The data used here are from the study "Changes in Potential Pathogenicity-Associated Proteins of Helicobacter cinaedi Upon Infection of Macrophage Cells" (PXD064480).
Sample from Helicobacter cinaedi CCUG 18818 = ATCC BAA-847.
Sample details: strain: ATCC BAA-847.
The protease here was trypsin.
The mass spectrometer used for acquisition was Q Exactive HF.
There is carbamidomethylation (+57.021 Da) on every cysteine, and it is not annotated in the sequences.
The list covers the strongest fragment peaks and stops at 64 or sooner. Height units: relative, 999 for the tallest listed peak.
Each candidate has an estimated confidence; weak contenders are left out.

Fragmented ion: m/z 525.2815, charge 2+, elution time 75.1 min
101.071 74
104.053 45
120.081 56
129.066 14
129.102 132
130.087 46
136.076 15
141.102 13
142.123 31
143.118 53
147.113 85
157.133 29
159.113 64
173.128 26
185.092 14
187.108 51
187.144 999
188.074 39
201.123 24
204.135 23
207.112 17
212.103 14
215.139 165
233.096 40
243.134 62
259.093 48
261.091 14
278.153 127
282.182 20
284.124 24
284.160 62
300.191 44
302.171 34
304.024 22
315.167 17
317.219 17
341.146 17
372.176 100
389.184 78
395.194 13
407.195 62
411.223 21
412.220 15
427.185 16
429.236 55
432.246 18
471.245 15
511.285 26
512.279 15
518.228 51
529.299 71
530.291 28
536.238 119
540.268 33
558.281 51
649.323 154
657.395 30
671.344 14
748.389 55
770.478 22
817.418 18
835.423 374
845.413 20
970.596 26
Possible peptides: {"TLSVIEEMK": 0.99}
Chemical formula: C45H80N10O16S | Monoisotopic mass: 1048.5474 Da | Share of listed intensity explained: 76% | Cleavages seen: 7 of 8 | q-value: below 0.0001 | Protein's organism: Helicobacter cinaedi | Observed mass: 1048.548 Da
Fragment assignments:
101.071 74 unknown
104.053 45 immonium M
120.081 56 unknown
129.066 14 unknown
129.102 132 y1-18
130.087 46 y1-17
136.076 15 unknown
141.102 13 unknown
142.123 31 unknown
143.118 53 unknown
147.113 85 y1
157.133 29 unknown
159.113 64 int(SV-28)
173.128 26 int(LS-28)
185.092 14 unknown
187.108 51 int(SV)
187.144 999 a2
188.074 39 unknown
201.123 24 int(LS)
204.135 23 unknown
207.112 17 unknown
212.103 14 unknown
215.139 165 b2
233.096 40 unknown
243.134 62 int(IE)
259.093 48 int(EE)
261.091 14 unknown
278.153 127 y2
282.182 20 int(LSV-18)
284.124 24 unknown
284.160 62 b3-18
300.191 44 int(LSV)
302.171 34 b3
304.024 22 unknown
315.167 17 unknown
317.219 17 unknown
341.146 17 unknown
372.176 100 int(IEE)
389.184 78 y3-18
395.194 13 unknown
407.195 62 y3
411.223 21 unknown
412.220 15 unknown
427.185 16 unknown
429.236 55 int(SVIE)
432.246 18 unknown
471.245 15 int(VIEE)
511.285 26 unknown
512.279 15 unknown
518.228 51 y4-18
529.299 71 unknown
530.291 28 unknown
536.238 119 y4
540.268 33 unknown
558.281 51 unknown
649.323 154 y5
657.395 30 unknown
671.344 14 unknown
748.389 55 y6
770.478 22 unknown
817.418 18 y7-18
835.423 374 y7
845.413 20 unknown
970.596 26 unknown
Likely interfering peptide: MEQTLSIIKPDAVK, charge 3, m/z 524.96; its peaks: 261.09 is b2, 317.22 is y3, 432.25 is y4, 529.30 is y5, 657.40 is y6, 770.48 is y7, 970.60 is y9